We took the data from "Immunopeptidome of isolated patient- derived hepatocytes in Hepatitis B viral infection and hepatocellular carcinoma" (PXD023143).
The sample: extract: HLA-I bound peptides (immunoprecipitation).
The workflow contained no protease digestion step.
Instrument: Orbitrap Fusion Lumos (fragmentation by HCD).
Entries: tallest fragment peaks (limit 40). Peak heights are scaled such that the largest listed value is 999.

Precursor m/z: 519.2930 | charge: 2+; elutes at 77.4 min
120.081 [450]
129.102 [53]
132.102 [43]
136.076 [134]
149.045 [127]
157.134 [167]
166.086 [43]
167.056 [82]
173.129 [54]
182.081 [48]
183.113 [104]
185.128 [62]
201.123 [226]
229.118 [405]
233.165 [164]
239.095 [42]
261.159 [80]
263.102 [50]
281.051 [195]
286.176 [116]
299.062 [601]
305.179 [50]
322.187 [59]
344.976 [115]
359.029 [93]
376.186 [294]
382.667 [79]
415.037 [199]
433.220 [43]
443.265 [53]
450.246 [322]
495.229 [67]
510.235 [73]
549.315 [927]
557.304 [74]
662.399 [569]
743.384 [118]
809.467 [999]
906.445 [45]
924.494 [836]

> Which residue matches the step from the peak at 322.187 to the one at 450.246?
The gap equals 128.059 and corresponds to glutamine (Q), which has a residue mass of 128.059.

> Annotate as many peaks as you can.
| m/z | ion |
|---|---|
| 166.086 | y1 |
| 322.187 | y2 |
| 450.246 | y3 |
| 549.315 | y4 |
| 662.399 | y5 |
| 809.467 | y6 |
| 924.494 | y7 |
| 229.118 | b2 |
| 376.186 | b3 |
| 433.220 | y3-NH3 |
| 201.123 | a2 |
| 233.165 | internal-FL-CO |
| 261.159 | internal-FL |
| 263.102 | internal-DF |
| 120.081 | immonium F |

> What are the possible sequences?
IDFLVQRF
Est. probability: 0.99

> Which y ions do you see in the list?
y1, y2, y3, y4, y5, y6 and y7.

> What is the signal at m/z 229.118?
The ion at m/z 229.118 is b2, corresponding to the first 2 residues (ID), charge 1+.

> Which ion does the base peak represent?
m/z 809.467 represents y6, namely the last 6 residues (FLVQRF), charge 1+.

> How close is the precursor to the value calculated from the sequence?
That is an error of +0.8 ppm, since the calculated m/z is 519.2926.